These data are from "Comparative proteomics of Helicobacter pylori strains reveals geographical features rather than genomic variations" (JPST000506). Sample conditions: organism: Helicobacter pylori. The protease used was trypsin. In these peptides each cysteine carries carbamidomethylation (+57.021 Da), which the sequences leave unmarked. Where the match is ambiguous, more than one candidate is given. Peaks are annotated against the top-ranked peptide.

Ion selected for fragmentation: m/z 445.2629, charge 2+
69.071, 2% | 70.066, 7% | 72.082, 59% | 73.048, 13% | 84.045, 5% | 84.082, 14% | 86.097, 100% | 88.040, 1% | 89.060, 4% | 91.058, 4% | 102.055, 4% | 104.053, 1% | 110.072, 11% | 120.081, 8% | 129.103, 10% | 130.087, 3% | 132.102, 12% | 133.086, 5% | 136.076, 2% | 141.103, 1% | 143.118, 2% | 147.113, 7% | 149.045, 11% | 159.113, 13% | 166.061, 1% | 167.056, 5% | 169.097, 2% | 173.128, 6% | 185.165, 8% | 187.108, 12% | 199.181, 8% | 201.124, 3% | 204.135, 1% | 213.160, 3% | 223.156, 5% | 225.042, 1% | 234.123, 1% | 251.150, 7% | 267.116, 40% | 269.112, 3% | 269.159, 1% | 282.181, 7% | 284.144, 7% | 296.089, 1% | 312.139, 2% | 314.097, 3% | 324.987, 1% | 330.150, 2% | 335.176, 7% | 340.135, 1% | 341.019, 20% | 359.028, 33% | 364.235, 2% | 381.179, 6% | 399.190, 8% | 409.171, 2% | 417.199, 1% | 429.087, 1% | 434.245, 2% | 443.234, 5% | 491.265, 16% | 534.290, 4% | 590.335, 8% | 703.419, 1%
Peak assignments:
y1	147.11
y3	335.18
y4	434.25
y5	491.27
y6	590.34
y7	703.42
b2	187.11
y1-H2O	129.10
y1-NH3	130.09
b2-H2O	169.10
b3-H2O	282.18
a2	159.11
SI-CO internal	173.13
IV-CO internal	185.17
SI internal	201.12
IV internal	213.16
V immonium	72.08
K-NH3 immonium	84.08
L/I immonium	86.10
M immonium	104.05
Top candidate: VSIVGVGMK [very strong]
PTMs: none
Elemental formula: C39H72N10O11S
Bond coverage: 6 of 8
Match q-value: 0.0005
Measured neutral mass: 888.511 Da
Residues whose order the peaks leave open: V1-S2, G7-M8